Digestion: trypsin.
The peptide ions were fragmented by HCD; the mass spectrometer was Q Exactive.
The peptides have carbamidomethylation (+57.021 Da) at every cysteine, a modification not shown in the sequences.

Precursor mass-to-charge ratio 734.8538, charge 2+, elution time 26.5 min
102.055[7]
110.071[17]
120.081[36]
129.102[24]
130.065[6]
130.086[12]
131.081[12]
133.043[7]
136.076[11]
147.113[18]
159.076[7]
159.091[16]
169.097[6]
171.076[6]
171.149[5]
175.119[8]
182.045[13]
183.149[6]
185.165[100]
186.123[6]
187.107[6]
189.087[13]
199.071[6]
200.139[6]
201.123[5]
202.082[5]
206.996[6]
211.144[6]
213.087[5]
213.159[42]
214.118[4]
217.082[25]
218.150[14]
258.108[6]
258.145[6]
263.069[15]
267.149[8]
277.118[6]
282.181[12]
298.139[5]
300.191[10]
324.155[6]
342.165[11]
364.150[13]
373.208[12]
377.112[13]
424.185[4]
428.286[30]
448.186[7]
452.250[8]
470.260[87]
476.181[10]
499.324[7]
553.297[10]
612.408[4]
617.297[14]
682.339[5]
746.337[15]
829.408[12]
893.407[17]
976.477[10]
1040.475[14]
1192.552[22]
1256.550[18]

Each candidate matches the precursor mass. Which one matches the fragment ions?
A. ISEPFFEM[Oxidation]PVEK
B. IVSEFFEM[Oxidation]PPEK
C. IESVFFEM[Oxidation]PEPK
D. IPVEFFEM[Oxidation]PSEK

IVSEFFEM[Oxidation]PPEK, option B. The b and y ions that match come to 2 for A, 10 for B, 7 for C and 2 for D.

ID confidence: 99%
Peak identities: 147.11 is y1+, 373.21 is y3+, 470.26 is y4+, 617.30 is y5+, 746.34 is y6+, 893.41 is y7+, 1040.48 is y8+, 1256.55 is y10+, 213.16 is b2+, 300.19 is b3+, 129.10 is y1-H2O+, 130.09 is y1-NH3+, 258.15 is y2-H2O+, 452.25 is y4-H2O+, 553.30 is y5-CH4SO+, 682.34 is y6-CH4SO+, 829.41 is y7-CH4SO+, 976.48 is y8-CH4SO+, 1192.55 is y10-CH4SO+, 282.18 is b3-H2O+, 185.17 is a2+, 169.10 is internal VS-H2O, 187.11 is internal VS, 189.09 is internal SE-CO, 199.07 is internal SE-H2O, 217.08 is internal SE, 277.12 is internal EF, 324.16 is internal PPE, 364.15 is internal SEF, 424.19 is internal EFF, 102.06 is imm. E, 120.08 is imm. F